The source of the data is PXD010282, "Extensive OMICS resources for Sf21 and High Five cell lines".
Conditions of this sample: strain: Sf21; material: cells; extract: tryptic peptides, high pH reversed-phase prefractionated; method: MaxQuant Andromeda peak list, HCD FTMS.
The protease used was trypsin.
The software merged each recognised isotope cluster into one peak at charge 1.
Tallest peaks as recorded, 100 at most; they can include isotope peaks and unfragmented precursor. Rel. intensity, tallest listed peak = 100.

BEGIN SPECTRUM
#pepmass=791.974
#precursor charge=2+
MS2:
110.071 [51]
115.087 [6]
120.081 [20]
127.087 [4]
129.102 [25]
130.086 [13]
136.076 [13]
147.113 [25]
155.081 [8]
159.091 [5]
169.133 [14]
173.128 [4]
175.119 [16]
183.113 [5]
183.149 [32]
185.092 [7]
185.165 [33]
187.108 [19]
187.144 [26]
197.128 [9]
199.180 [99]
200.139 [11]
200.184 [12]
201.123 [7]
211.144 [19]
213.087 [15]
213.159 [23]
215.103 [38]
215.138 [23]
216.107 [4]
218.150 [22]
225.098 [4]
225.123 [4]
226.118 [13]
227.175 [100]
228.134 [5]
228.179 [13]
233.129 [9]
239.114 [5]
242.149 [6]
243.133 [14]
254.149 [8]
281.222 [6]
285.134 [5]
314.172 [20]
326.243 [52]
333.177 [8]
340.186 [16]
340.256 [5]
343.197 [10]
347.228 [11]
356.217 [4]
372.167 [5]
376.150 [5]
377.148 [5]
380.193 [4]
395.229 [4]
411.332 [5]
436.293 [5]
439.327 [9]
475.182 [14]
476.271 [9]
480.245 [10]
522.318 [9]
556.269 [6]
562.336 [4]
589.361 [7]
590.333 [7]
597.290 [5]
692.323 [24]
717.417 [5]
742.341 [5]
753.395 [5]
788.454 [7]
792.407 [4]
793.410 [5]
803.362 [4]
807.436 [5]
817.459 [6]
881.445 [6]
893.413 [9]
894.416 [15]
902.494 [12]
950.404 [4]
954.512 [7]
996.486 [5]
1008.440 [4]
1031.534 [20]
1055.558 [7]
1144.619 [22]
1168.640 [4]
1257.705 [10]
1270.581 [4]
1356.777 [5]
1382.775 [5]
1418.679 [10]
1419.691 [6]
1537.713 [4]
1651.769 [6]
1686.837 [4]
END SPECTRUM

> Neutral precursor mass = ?
Using (m/z − 1.00728) × 2, the mass is 1581.933 Da.

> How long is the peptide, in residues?
14 residues.

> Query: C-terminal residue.
Lysine [K].

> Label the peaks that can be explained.
147.113 → y1
347.228 → y3
476.271 → y4
589.361 → y5
717.417 → y6
788.454 → y7
902.494 → y8
1031.534 → y9
1144.619 → y10
1257.705 → y11
1356.777 → y12
227.175 → b2
326.243 → b3
439.327 → b4
129.102 → y1-H2O
130.086 → y1-NH3
199.180 → a2
411.332 → a4
356.217 → int(ILE)
200.184 → a2 13C
228.179 → b2 13C

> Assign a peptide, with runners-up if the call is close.
LIVILENAQLETVK (confident)

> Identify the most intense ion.
Ion b2 is the peak at m/z 227.175: the first 2 residues (LI), charge 1+.

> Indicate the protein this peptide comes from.
18S rRNA (pseudouridine-N1)-methyltransferase (LOC118262570, A0A2H1W0H8, Spodoptera frugiperda), residues 35 to 48 (other genes whose proteins hold it: 1).